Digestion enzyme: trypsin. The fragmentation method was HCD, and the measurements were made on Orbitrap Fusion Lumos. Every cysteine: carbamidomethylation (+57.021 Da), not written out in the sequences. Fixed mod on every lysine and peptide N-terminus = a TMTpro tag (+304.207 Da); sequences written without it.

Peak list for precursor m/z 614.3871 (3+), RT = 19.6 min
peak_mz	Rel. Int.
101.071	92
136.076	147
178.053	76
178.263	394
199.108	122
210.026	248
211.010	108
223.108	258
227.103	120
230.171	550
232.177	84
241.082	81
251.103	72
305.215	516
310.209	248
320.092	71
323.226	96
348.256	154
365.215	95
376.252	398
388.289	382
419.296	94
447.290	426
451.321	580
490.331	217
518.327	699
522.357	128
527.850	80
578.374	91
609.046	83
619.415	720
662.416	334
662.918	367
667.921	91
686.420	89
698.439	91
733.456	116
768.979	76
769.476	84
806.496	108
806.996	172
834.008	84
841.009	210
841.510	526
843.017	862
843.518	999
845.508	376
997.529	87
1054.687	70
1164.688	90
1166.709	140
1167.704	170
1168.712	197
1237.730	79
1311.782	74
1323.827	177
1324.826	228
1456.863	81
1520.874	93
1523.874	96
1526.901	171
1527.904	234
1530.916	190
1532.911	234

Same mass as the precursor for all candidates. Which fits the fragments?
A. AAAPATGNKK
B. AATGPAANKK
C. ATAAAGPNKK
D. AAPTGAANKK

AAAPATGNKK, option A.

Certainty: 99%
Peak assignments: intact tag = 305.22, a1 = 348.26, b1 = 376.25, a2 = 419.30, b2 = 447.29, y1 = 451.32, a3 = 490.33, b3 = 518.33, y4^2 = 527.85, y5^2 = 578.37, y7^2 = 662.42, y7^2 M+1 = 662.92, b5 = 686.42, y9^2 = 733.46, y4 = 1054.69, y7 = 1323.83, y7 M+1 = 1324.83